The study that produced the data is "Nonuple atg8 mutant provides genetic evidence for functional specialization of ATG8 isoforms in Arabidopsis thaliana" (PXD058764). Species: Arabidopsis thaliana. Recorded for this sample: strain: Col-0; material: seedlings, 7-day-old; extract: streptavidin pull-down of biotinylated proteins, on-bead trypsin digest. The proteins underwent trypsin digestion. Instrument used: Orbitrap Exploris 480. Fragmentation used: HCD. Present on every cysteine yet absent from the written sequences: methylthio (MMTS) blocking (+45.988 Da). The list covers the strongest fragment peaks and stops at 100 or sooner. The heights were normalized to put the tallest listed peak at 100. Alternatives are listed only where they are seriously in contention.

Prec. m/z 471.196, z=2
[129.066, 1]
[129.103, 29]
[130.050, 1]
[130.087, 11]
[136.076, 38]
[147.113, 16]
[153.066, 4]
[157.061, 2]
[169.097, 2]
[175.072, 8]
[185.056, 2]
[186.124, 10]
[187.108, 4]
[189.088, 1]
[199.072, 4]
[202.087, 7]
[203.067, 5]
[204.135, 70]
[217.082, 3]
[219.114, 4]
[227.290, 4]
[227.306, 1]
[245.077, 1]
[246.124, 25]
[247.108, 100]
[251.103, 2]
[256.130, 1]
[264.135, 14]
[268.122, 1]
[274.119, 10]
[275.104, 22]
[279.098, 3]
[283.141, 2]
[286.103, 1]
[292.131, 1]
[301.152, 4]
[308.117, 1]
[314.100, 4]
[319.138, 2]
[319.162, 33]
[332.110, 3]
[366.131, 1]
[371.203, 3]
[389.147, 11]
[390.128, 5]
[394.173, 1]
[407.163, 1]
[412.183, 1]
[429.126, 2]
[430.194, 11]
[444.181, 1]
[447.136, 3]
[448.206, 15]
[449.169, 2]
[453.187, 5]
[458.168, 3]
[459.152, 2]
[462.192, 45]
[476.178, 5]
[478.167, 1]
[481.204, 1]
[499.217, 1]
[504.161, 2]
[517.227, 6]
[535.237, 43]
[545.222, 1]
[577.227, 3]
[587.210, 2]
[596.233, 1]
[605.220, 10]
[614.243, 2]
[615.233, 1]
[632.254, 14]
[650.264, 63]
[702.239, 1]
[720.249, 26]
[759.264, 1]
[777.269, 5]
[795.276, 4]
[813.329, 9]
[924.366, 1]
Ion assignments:
204.135	y2
650.264	y6
462.192	prec-18^2
535.237	y5
136.076	immonium Y
319.162	y3
129.103	y1-18
720.249	b6-18
275.104	b2-17
147.113	y1
448.206	y4
632.254	y6-18
264.135	a2
430.194	y4-18
389.147	b3-18
130.087	y1-17
186.124	y2-18
605.220	b5-18
274.119	b2-18
813.329	y7
175.072	internal-DS-28
517.227	y5-18
203.067	internal-DS
390.128	b3-17
777.269	b7-18
476.178	b4-18
314.100	internal-DSE-18
187.108	y2-17
199.072	internal-SE-18
795.276	b7
301.152	y3-18
217.082	internal-SE
332.110	internal-DSE
279.098	internal-YD
447.136	internal-DSED
185.056	internal-DS-18
251.103	internal-YD-28
292.131	b2
189.088	internal-SE-28
268.122	y5^2
245.077	internal-ED
366.131	internal-YDS
Sequence: QYDSEDGK (confidence 99%)
Elemental formula: C38H56N10O18 | Precursor neutral mass: 940.377 Da